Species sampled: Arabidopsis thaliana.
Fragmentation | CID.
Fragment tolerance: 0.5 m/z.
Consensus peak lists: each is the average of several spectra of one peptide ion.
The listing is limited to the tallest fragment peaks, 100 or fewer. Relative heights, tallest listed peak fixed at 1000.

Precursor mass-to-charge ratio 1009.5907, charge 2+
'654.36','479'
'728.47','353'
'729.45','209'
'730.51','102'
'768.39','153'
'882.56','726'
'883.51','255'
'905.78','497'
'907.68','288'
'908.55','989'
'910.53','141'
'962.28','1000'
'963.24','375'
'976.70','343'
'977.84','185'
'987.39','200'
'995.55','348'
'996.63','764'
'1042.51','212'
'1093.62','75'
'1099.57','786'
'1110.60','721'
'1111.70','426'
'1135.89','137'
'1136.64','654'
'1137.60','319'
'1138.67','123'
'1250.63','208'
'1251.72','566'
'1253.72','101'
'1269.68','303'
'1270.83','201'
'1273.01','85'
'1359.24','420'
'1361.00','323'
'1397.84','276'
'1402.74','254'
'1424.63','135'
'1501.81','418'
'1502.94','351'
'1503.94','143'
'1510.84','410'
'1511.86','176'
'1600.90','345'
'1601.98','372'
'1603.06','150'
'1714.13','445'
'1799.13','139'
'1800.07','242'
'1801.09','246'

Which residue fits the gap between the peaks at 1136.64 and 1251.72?
Peak-to-peak difference 115.08; matches aspartate (D), residue mass 115.03.

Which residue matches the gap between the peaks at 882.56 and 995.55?
Peak-to-peak difference 112.99; matches leucine or isoleucine (L/I), residue mass 113.08.

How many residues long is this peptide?
Its length is 13 residues.

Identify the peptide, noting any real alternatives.
[+304.2054]-IVHIDIDSAEIGK[+304.2054] (confidence 0.99)

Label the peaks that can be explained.
* 654.36 = b3
* 882.56 = b5
* 883.51 = b5 13C
* 908.55 = y6
* 995.55 = b6
* 1093.62 = b7-NH3
* 1110.60 = b7
* 1111.70 = b7 13C
* 1136.64 = y8
* 1137.60 = y8 13C
* 1250.63 = b9-H2O
* 1251.72 = y9
* 1397.84 = b10
* 1501.81 = y11
* 1502.94 = y11 13C
* 1510.84 = b11
* 1511.86 = b11 13C
* 1600.90 = y12
* 1601.98 = y12 13C